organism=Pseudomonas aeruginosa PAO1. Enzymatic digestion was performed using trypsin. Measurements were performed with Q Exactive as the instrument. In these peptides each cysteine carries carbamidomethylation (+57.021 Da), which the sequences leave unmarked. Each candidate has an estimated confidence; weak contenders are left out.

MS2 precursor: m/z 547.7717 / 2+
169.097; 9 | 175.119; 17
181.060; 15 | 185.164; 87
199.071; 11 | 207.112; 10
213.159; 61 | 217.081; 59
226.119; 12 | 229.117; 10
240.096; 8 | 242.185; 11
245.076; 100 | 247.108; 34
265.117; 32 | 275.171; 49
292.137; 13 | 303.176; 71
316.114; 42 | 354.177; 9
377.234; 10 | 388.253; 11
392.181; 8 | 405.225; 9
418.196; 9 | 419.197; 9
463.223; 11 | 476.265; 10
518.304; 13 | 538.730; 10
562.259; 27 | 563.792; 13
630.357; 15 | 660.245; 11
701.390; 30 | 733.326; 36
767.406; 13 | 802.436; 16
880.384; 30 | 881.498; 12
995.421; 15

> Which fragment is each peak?
| m/z | ion |
|---|---|
| 275.171 | y2 +KQ |
| 388.253 | y3 +I |
| 245.076 | b2 +DE |
| 316.114 | b3 +A |
| 217.081 | a2 |
| 392.181 | YVE internal |

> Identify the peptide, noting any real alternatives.
DEAYVEIKQ
Probability: 0.90
Other possibilities: none